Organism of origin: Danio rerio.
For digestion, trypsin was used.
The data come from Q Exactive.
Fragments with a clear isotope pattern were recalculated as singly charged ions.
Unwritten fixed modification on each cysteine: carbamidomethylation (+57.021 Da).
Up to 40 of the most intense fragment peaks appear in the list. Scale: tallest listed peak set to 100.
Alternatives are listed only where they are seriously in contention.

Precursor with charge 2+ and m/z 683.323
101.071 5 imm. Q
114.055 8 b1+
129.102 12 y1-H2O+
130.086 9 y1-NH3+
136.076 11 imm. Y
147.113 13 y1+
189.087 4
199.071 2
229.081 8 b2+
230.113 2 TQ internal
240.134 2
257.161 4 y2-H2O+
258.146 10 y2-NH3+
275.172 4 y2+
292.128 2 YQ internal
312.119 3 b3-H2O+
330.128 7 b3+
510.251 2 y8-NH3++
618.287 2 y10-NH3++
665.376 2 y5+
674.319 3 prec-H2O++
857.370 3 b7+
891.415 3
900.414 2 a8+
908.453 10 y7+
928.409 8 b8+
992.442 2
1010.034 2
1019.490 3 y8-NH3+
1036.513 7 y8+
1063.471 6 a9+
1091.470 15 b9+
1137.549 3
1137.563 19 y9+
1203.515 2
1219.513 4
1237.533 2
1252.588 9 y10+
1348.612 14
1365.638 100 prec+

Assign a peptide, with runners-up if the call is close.
(+42.01)-ADTQNERAYQK
Estimated probability: 99%
Alternatives: none found

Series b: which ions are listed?
b1, b2, b3, b7, b8 and b9.

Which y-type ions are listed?
y1, y2, y5, y7, y8, y9 and y10.